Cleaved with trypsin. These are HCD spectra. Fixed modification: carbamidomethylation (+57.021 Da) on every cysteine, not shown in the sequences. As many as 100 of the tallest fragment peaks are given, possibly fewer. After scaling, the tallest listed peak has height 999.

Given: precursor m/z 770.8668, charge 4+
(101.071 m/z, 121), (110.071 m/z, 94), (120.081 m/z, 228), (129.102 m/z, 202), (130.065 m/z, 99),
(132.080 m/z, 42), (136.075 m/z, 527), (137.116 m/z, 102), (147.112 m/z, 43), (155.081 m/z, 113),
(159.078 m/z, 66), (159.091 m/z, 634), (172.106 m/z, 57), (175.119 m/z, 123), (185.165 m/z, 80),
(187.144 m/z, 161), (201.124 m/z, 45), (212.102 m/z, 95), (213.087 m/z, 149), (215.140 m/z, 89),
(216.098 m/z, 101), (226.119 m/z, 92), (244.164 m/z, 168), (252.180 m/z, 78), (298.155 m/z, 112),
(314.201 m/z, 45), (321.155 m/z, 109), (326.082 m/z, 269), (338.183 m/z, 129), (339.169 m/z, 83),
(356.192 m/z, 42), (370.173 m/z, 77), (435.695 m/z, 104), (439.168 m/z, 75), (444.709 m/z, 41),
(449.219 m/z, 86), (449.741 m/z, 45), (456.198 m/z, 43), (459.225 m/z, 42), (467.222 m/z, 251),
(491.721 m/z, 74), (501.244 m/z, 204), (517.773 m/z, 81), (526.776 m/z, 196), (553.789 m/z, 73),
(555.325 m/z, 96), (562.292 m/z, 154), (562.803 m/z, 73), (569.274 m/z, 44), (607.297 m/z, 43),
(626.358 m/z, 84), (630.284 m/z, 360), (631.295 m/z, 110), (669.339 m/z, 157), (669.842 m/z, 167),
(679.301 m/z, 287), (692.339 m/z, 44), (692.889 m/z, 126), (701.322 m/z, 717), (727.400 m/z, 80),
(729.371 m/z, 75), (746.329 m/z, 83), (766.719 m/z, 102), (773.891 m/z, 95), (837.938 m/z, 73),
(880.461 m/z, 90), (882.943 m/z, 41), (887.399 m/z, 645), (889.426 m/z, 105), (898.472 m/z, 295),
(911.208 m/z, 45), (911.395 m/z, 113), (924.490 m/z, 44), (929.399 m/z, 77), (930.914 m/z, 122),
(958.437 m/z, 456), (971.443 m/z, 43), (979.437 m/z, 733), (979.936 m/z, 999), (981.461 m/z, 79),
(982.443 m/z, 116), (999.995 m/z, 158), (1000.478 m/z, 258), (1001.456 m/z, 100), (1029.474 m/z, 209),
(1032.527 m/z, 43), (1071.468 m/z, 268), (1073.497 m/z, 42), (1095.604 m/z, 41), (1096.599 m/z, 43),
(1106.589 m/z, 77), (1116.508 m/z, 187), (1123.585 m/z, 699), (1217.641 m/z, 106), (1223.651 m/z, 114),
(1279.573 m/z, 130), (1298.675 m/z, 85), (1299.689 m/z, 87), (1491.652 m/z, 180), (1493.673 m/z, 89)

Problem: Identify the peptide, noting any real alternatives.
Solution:
  KQAQVATGGGPGAPPGSQPDYSAAWAEYYR 99%

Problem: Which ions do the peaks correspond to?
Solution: 101.071 (Q immonium), 120.081 (b2-H2O++), 136.075 (Y immonium), 155.081 (internal-GP), 159.078 (internal-TG), 159.091 (W immonium), 175.119 (y1), 212.102 (internal-GGP), 213.087 (internal-PD), 216.098 (internal-SQ), 226.119 (internal-QP), 321.155 (y2-NH3), 338.183 (y2), 370.173 (internal-PGSQ), 435.695 (y6-NH3++), 449.741 (b10++), 467.222 (internal-PPGSQ), 501.244 (y3), 517.773 (b12-H2O++), 526.776 (b12++), 553.789 (b13-NH3++), 555.325 (b5), 562.292 (b13++), 626.358 (b6), 630.284 (y4), 701.322 (y5), 727.400 (b7), 746.329 (y12++), 880.461 (b10-H2O), 887.399 (y6), 898.472 (b10), 930.914 (y16++), 958.437 (y7), 979.437 (y17++), 979.936 (y17++ isotope), 1029.474 (y8), 1116.508 (y9), 1123.585 (b13), 1279.573 (y10), 1299.689 (b15-H2O), 1491.652 (y12)